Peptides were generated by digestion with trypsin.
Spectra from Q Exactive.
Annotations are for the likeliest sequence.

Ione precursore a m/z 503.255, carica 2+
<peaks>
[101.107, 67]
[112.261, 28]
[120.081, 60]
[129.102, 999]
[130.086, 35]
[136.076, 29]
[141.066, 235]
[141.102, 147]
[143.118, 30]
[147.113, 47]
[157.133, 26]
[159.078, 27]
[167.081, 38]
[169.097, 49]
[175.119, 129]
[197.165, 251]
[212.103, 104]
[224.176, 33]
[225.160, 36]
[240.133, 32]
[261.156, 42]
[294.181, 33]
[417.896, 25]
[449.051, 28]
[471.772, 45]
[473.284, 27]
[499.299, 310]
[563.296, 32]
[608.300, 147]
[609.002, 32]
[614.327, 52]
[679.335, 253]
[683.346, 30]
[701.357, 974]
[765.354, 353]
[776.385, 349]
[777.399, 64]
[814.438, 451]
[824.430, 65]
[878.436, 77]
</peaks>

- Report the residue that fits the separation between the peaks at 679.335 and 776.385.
  The separation is 97.050, consistent with proline (P) at residue mass 97.053.

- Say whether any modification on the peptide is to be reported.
  Modifications to report: none.

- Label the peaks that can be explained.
  * 147.11 = y1 +K
* 294.18 = y2 +F
* 608.30 = y5 +AEN
* 679.34 = y6 +A
* 776.39 = y7 +P
* 159.08 = b2 +GT
* 129.10 = y1-H2O
* 130.09 = y1-NH3
* 141.07 = b2-H2O
* 212.10 = b3-H2O
* 240.13 = int APA
* 101.11 = imm(K)
* 120.08 = imm(F)

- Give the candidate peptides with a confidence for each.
  GTAPAAENFK (secure, 99%)